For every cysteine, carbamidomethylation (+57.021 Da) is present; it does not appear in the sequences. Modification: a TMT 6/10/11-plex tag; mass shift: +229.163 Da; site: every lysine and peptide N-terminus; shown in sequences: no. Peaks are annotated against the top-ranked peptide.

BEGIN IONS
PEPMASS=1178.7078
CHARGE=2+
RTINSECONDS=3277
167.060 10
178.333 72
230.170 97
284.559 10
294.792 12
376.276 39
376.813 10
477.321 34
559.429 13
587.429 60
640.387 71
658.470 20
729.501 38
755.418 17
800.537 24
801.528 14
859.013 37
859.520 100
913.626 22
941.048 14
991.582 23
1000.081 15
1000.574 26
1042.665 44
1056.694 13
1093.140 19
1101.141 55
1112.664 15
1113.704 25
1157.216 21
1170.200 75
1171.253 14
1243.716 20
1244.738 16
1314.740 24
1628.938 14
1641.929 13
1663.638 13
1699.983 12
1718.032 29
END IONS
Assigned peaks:
| m/z | ion |
|---|---|
| 376.276 | y1 +K |
| 477.321 | y2 +T |
| 640.387 | y3 +Y |
| 755.418 | y4 +D |
| 1112.664 | y5 +K |
| 1243.716 | y6 +M |
| 1314.740 | y7 +A |
| 587.429 | b1 +K |
| 658.470 | b2 +A |
| 729.501 | b3 +A |
| 800.537 | b4 +A |
| 913.626 | b5 +L |
| 1042.665 | b6 +E |
| 1113.704 | b7 +A |
| 1244.738 | b8 +M |
| 859.013 | b10 2+ +KD |
| 1699.983 | b10-NH3 |
| 559.429 | a1 |
| 1170.200 | precursor-NH3 2+ |
| 230.170 | intact tag |
First choice: KAAALEAMKDYTK (prob. 99%)
Mods: only the fixed ones | Share of listed intensity explained: 58% | Backbone bonds with an ion: 12 of 12 | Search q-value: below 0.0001 | Protein: Stress-induced-phosphoprotein 1 (STIP1, P31948) | Location: 434-446 | Protein's organism: Homo sapiens | Order not fixed by the main ion series: none

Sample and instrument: Sample origin: Homo sapiens. The sample: material: cultured cells. The enzyme used for digestion was trypsin. Fragmentation: HCD; instrument: Orbitrap Fusion Lumos.